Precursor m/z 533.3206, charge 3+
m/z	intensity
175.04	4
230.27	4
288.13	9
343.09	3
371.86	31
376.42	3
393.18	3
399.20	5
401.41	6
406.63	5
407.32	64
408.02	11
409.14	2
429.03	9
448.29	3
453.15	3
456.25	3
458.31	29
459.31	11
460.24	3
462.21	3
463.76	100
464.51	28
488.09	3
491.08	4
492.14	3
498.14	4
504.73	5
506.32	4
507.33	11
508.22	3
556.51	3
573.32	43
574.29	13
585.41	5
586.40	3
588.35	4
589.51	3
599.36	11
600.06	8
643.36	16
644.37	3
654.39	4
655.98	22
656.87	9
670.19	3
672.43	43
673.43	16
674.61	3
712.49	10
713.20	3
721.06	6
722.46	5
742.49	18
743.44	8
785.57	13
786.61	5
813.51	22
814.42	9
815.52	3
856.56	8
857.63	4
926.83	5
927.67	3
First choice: [TMT6plex]-VDAAGVALVDGILR
ID confidence: 99%
Competing matches: none in contention
Modifications: a TMT 6/10/11-plex tag on the N-terminus
Precursor error: -0.1 ppm
Explained intensity: 75%
Cleavages seen: 9 of 13
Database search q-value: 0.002
Precursor neutral mass: 1596.940 Da
Identified fragments: 175.04 y1 | 288.13 y2 | 371.86 b6²⁺ | 393.18 y7²⁺ | 401.41 y3 | 407.32 b7²⁺ | 429.03 y8²⁺ | 458.31 y4 | 459.31 y4+i | 463.76 b8²⁺ | 573.32 y5 | 574.29 y5+i | 599.36 b11²⁺ | 643.36 b5 | 644.37 b5+i | 654.39 y6-H2O | 655.98 b12²⁺ | 672.43 y6 | 673.43 y6+i | 712.49 b13²⁺ | 742.49 b6 | 743.44 b6+i | 785.57 y7 | 786.61 y7+i | 813.51 b7 | 814.42 b7+i | 856.56 y8 | 857.63 y8+i

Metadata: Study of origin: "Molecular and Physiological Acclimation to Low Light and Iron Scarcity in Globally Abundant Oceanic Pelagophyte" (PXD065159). The sample was sourced from Pelagomonas calceolata. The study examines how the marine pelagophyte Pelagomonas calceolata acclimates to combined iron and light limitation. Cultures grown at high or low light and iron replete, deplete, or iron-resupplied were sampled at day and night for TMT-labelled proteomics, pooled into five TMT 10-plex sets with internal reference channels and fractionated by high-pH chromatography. Conditions of this sample: strain: CCMP1756; material: cells; medium: Aquil synthetic seawater; mixed conditions: iron replete, deplete and resupply at high and low light, day and night, plus pooled reference; fraction: 3. The digest was prepared with trypsin. The spectra come from LTQ Orbitrap Velos, and fragmentation was by CID. Fragment tolerance: 0.5 m/z.